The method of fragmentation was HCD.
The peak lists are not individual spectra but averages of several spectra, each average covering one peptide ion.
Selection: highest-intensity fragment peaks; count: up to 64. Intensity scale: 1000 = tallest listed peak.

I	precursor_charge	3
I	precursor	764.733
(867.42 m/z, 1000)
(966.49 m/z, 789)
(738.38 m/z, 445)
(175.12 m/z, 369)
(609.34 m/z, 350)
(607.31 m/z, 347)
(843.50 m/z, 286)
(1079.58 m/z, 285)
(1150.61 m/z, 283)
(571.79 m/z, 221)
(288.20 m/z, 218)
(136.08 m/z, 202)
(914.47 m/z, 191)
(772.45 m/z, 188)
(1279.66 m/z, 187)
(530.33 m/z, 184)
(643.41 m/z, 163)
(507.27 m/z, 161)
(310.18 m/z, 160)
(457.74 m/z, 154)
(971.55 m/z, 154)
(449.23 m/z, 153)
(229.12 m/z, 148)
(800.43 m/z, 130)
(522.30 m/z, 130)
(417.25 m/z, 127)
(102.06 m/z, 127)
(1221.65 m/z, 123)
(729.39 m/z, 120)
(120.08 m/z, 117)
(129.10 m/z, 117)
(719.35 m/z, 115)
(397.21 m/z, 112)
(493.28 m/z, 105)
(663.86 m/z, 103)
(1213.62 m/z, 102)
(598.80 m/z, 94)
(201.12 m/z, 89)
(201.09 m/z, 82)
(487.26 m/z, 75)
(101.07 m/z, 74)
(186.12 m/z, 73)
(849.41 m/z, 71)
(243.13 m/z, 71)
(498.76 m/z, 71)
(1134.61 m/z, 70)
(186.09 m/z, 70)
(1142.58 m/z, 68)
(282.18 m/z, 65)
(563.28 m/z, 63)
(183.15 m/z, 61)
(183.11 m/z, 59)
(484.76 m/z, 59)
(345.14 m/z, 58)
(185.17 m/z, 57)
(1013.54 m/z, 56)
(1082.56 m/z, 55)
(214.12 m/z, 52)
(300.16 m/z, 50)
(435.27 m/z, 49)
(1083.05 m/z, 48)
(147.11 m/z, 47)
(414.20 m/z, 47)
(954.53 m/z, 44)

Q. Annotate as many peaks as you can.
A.
- y1 +R, 175.12
- y2 +L, 288.20
- y3 +F, 435.27
- y4 +S, 522.30
- y5 +S, 609.34
- y6 +E, 738.38
- y7 +E, 867.42
- y8 +V, 966.49
- y9 +L, 1079.58
- y10 +A, 1150.61
- y11 +E, 1279.66
- b4, 487.26
- b6 +LE, 729.39
- b7 +A, 800.43
- b8 +N, 914.47
- b8^2, 457.74
- b9 +V, 1013.54
- b9^2, 507.27
- b10 +E, 1142.58
- b10^2, 571.79
- b11 +A, 1213.62
- b11^2, 607.31
- b12^2 +L, 663.86
- y7-H2O, 849.41
- b8-NH3^2, 449.23
- b9-NH3^2, 498.76
- b10-NH3^2, 563.28
- b11-NH3^2, 598.80
- int AN, 186.09
- int NV-CO, 186.12
- int EA, 201.09
- int DL-CO, 201.12
- int NV, 214.12
- int DL, 229.12
- int LE, 243.13
- int VEA, 300.16
- int EANV, 414.20
- immonium E, 102.06
- immonium F, 120.08

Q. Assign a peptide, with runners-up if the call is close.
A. RKSDLEANVEALVEESSFLR
Chance of being right: 0.99

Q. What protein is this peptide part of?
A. Keratin, type II cuticular Hb5 (KRT85, P78386), residues 238 to 257.